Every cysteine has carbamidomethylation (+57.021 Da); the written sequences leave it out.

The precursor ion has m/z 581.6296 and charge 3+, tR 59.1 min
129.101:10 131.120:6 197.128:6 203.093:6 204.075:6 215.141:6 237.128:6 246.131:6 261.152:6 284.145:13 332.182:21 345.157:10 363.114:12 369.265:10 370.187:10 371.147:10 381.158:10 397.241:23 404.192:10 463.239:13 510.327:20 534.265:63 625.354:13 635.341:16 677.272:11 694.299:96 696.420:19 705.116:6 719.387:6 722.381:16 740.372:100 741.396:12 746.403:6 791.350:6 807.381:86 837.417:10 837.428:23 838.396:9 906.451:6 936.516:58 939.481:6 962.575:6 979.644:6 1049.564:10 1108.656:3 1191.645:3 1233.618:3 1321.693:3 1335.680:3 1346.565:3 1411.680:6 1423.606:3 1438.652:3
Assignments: 261.152 y2 | 332.182 y3 | 463.239 y4 | 534.265 y5 | 694.299 y6 | 807.381 y7 | 404.192 y7^2 | 906.451 y8 | 397.241 b4 | 510.327 b5 | 625.354 b6 | 740.372 b7 | 837.428 b8 | 936.516 b9 | 1049.564 b10 | 1411.680 b13 | 129.101 y1-18 | 677.272 y6-17 | 722.381 b7-18 | 197.128 internal-PV | 345.157 internal-LCA | 363.114 internal-CAM
Suggested sequence: SPVLLDDPVLCAMANK - near certain, 99%
Formula: C75H127N19O24S2
Monoisotopic mass: 1741.8743 Da
Intensity explained: 73%
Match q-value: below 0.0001
Residues the ladder does not order: S1-L4, N15-K16

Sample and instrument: Proteins were cut into peptides with trypsin.